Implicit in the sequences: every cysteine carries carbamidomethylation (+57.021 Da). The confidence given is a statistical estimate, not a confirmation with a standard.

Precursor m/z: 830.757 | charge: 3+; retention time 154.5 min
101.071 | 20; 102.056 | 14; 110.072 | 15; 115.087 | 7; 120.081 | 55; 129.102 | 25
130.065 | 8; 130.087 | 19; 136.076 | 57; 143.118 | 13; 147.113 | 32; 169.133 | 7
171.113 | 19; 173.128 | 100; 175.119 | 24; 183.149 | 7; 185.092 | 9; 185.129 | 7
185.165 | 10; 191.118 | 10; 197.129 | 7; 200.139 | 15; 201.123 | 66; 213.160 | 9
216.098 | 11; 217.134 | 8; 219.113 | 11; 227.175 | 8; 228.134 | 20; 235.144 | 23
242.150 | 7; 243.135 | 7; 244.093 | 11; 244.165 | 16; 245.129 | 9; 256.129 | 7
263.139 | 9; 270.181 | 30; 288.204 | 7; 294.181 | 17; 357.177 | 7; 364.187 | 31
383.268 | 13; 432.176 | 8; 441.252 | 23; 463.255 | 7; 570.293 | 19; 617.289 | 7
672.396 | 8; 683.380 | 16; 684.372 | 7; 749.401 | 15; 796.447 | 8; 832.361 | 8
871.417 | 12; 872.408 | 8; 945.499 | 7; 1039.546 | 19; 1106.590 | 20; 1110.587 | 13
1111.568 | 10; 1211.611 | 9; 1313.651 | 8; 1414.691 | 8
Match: TVYVGNLNSQTTTADQLLEFFK selected as M+1 (toss-up, 40%) / TVYVGNLN[Deamidated]SQTTTADQLLEFFK (long shot, 20%) / TVYVGN[Deamidated]LNSQTTTADQLLEFFK (long shot, 15%) / TVYVGNLNSQ[Deamidated]TTTADQLLEFFK (long shot, 10%)
Measured neutral mass: 2489.249 Da (M+1 peak)
Peaks accounted for, assuming the first: 101.071: Q immonium | 102.056: E immonium | 120.081: F immonium | 129.102: y1-H2O | 130.087: y1-NH3 | 136.076: Y immonium | 147.113: y1 | 173.128: a2 | 200.139: internal NL-CO | 201.123: b2 | 216.098: internal SQ | 227.175: internal LL | 228.134: internal NL | 235.144: internal VY-CO | 242.150: internal QL | 243.135: internal LE | 244.093: internal DQ | 263.139: internal VY | 294.181: y2 | 357.177: internal DQL | 364.187: b3 | 441.252: y3 | 463.255: b4 | 570.293: y4 | 617.289: b6-NH3 | 683.380: y5 | 1039.546: y8 | 1110.587: y9

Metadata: The sample originates from Homo sapiens. Recorded for this sample: strain: primary erythroid progenitor (CFU-E) cells; material: whole cell lysate; clinical group: healthy donor; treatment: unstimulated, growth factor deprived; method: label-free LC-MS/MS, Q Exactive. Proteolysis was carried out with trypsin. Note that fragmentation was by HCD.